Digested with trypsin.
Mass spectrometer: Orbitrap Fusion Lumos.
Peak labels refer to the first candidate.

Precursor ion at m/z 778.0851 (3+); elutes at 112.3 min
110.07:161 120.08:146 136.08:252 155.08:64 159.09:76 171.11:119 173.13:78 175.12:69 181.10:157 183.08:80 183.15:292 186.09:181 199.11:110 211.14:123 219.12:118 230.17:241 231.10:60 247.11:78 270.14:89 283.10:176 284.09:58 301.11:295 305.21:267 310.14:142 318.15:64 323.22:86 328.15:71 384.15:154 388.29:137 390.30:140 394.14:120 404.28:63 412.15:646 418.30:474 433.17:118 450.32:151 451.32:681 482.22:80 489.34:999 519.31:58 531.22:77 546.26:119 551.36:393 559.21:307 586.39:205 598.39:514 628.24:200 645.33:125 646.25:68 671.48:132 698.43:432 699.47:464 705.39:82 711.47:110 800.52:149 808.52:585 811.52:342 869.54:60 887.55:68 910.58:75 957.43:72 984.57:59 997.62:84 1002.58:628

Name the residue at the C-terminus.
Lysine, written K.

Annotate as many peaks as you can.
mz,ion
451.32,y_1
598.39,y_2
711.47,y_3
808.52,y_4
247.11,b_2
318.15,b_3
433.17,b_4
546.26,b_5
645.33,b_6
957.43,b_9-18
219.12,a_2
120.08,imm(F)
136.08,imm(Y)
305.21,tag ion

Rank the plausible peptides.
#1 M(ox)VADLVENSYSISVPIFK(tmtpro) (0.99)

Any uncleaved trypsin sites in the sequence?
It has none.

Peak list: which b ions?
b2, b3, b4, b5 and b6.

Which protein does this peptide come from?
Vigilin (Hdlbp, Q8VDJ3), residues 573 to 590.